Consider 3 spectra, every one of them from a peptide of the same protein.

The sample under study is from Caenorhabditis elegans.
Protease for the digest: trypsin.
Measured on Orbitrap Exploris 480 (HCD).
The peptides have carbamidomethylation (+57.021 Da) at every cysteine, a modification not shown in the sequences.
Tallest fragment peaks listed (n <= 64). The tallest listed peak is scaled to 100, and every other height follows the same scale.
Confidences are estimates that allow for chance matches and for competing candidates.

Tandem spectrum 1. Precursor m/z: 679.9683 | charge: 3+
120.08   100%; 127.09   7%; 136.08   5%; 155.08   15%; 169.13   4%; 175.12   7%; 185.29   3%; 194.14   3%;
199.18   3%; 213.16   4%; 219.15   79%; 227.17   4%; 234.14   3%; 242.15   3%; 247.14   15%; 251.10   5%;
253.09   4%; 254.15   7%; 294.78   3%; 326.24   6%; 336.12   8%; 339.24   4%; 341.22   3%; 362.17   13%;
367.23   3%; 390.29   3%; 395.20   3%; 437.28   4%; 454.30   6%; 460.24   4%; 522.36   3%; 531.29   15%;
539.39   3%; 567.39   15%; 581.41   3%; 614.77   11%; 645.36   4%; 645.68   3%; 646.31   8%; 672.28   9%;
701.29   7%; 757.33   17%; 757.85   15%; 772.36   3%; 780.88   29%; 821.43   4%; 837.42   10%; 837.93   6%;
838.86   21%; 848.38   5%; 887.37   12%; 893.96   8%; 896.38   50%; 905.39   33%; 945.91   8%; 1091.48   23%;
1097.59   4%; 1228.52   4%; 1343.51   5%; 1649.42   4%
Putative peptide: FVDYGLDHWGSDDAGVER
Probability: 99%
Competing matches: nothing close
Fragment assignments: 120.08: imm(F), 219.15: a2, 896.38: y16^2, 905.39: y9, 1091.48: y10, 838.86: y15^2, 757.33: y14^2, 247.14: b2, 531.29: y5, 362.17: b3, 887.37: y9-H2O, 614.77: y11^2, 672.28: y12^2, 945.91: y17^2, 646.31: y6, 336.12: internal DYG, 175.12: y1, 136.08: imm(Y), 848.38: y8, 253.09: internal DH, 1228.52: y11, 460.24: y4

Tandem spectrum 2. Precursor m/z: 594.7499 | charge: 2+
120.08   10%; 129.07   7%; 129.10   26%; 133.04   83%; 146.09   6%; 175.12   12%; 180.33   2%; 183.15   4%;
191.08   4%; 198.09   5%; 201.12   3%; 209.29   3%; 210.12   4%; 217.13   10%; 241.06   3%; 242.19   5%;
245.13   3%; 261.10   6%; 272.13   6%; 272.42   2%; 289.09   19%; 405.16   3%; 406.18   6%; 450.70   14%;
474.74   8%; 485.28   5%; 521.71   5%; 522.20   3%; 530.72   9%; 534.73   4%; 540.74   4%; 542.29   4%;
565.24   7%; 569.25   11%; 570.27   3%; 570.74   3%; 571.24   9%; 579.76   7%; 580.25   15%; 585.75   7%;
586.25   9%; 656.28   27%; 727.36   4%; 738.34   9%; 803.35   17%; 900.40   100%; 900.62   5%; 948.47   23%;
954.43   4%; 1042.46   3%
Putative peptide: GACPFSYACR
Probability: 99%
Competing matches: nothing close
Fragment assignments: 900.40: y7, 133.04: imm(C(cam)), 656.28: y5, 289.09: b3, 803.35: y6, 450.70: y7^2, 175.12: y1, 569.25: y4, 217.13: internal PF-CO, 120.08: imm(F), 530.72: y8^2, 129.07: b2, 261.10: a3, 406.18: y3, 521.71: y8-H2O^2, 522.20: y8-NH3^2, 245.13: internal PF

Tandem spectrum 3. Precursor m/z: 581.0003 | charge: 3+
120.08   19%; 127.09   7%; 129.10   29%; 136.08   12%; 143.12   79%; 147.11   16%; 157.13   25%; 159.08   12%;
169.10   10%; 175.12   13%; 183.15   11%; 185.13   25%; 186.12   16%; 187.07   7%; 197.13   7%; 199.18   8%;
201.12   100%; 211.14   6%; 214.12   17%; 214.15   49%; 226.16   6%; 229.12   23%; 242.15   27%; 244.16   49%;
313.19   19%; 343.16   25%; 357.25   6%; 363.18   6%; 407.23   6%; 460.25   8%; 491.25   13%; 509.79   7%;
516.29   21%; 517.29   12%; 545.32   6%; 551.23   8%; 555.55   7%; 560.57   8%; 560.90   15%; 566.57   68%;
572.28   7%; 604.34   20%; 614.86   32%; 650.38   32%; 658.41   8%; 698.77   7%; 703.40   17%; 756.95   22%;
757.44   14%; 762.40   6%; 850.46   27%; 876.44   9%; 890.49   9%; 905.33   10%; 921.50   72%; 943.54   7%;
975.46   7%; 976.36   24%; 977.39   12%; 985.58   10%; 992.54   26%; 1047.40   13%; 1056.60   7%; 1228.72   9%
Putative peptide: DINVAPIKEQYILPK
Probability: 99%
Competing matches: nothing close
Fragment assignments: 201.12: a2, 244.16: y2, 650.38: y11^2, 614.86: y10^2, 129.10: y1-H2O, 343.16: b3, 229.12: b2, 756.95: y13^2, 147.11: y1, 136.08: imm(Y), 890.49: y7, 1228.72: y10, 509.79: y8^2, 226.16: y2-H2O, 357.25: y3

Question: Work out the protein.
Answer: tRNA-dihydrouridine(47) synthase [NAD(P)(+)] (CELE_Y37E11B.5, Q9TYN2).

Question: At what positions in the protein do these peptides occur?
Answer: DINVAPIKEQYILPK (10-24), GACPFSYACR (110-119), FVDYGLDHWGSDDAGVER (458-475).

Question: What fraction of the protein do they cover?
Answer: Of 554 residues, they cover 43 (8%).